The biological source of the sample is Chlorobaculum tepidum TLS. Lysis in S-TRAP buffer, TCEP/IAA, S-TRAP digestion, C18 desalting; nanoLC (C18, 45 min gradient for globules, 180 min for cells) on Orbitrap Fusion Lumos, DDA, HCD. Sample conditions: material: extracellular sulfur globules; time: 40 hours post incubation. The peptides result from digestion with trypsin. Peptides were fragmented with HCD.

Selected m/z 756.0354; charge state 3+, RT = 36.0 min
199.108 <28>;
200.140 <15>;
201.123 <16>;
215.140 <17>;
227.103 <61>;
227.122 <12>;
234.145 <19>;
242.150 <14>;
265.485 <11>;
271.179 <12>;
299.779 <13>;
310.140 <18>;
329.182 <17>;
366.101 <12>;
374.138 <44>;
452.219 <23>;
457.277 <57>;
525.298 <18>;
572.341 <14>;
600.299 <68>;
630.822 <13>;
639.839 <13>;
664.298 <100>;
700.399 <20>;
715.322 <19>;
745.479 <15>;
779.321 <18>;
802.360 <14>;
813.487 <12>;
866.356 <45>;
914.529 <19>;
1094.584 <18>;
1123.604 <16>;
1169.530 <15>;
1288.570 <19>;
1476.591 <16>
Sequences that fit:
#1 AKATSIQLTPEM[+15.9949]LSDPDAM[+15.9949]SK, confident, 99%
Mods: oxidation on M12 and oxidation on M19
Molecular formula: C94H160N24O36S2
Monoisotopic mass: 2265.0869 Da
Mass error: -1.1 ppm
Backbone bonds with an ion: 11 of 20
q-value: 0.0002
Protein match: LemA family protein (CT1790.1, Q4W537)
Species: Chlorobaculum tepidum
Precursor neutral mass: 2265.084 Da
Order not shown by the fragments: A1-K2, T4-I6, P10-L13, P16-D17, A18-M19, S20-K21
Fragment assignments: {"234.145": "y(2) +SK", "452.219": "y(4) +AM[+15.9949]", "664.298": "y(6) +PD", "779.321": "y(7) +D", "866.356": "y(8) +S", "200.140": "b(2) +AK", "271.179": "b(3) +A", "572.341": "b(6) +TSI", "700.399": "b(7) +Q", "813.487": "b(8) +L", "914.529": "b(9) +T", "600.299": "y(6)-CH4SO", "715.322": "y(7)-CH4SO", "802.360": "y(8)-CH4SO", "1288.570": "y(12)-CH4SO", "1123.604": "b(11)-NH3", "329.182": "int. SIQ", "374.138": "int. PEM[+15.9949]"}